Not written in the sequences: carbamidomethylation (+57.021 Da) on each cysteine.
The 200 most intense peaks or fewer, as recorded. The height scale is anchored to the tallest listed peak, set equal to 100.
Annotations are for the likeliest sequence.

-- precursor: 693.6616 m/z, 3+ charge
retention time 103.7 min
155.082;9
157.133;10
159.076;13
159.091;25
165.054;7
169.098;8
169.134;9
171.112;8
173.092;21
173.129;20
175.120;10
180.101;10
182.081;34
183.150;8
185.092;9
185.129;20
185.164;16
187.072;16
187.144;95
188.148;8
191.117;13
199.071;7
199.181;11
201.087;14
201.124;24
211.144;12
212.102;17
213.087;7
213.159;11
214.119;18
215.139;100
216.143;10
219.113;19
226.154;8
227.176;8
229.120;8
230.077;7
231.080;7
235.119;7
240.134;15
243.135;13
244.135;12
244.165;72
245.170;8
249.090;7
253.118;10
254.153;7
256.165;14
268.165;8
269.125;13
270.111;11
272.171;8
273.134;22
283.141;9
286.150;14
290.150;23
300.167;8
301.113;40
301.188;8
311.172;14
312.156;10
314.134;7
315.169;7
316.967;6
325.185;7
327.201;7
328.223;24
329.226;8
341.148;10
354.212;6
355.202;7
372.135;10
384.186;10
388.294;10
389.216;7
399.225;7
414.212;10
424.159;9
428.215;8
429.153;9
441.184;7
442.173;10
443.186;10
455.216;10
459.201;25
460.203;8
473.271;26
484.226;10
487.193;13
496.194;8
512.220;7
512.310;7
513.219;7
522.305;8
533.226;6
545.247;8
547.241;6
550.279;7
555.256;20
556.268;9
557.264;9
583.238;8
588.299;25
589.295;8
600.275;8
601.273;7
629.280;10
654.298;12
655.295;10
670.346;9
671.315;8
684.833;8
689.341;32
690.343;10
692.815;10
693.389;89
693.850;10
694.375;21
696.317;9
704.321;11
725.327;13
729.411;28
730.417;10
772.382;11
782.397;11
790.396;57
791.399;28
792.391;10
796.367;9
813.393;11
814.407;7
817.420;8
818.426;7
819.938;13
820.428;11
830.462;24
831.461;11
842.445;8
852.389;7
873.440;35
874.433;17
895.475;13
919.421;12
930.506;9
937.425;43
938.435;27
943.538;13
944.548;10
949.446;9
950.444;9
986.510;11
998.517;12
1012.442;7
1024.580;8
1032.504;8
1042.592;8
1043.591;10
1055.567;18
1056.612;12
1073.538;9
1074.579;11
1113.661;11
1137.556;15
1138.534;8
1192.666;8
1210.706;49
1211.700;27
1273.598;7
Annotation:
m/z 244.165: y2
m/z 473.271: y4
m/z 588.299: y5
m/z 689.341: y6
m/z 790.396: y7
m/z 937.425: y8
m/z 1137.556: y10
m/z 187.072: b2
m/z 301.113: b3
m/z 487.193: b4
m/z 600.275: b5
m/z 671.315: b6
m/z 813.393: b8
m/z 226.154: y2-H2O
m/z 354.212: y3-H2O
m/z 355.202: y3-NH3
m/z 772.382: y7-H2O
m/z 919.421: y8-H2O
m/z 986.510: y9-CH4SO
m/z 1032.504: y9-H2O
m/z 1073.538: y10-CH4SO
m/z 696.317: y13-NH3²⁺
m/z 654.298: b6-NH3
m/z 725.327: b7-NH3
m/z 796.367: b8-NH3
m/z 1012.442: b10-NH3
m/z 159.076: a2
m/z 459.201: a4
m/z 214.119: internal-AAA
m/z 256.165: internal-LAA
m/z 327.201: internal-LAAA
m/z 414.212: internal-NWL
m/z 159.091: imm(W)
m/z 245.170: y2 M+1
m/z 460.203: a4 M+1
m/z 690.343: y6 M+1
m/z 791.399: y7 M+1
m/z 938.435: y8 M+1
Plausible peptides:
1. ADNWLAAAESIM[+15.9949]TTDTQPK - 99%
Modifications: oxidation on M12
Calculated mass: 2077.9626 Da
Precursor error: +0.2 ppm
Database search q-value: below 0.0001
From protein: Arginine biosynthesis bifunctional protein ArgJ (argJ, Q1LIN7)
Protein's organism: Cupriavidus metallidurans
Observed mass: 2077.963 Da

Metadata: The sample was prepared from Cupriavidus metallidurans CH34. Recorded for this sample: medium: Tris-buffered mineral salt medium with sodium gluconate. The peptides result from digestion with trypsin. Which instrument and fragmentation? Orbitrap Exploris 480 and HCD.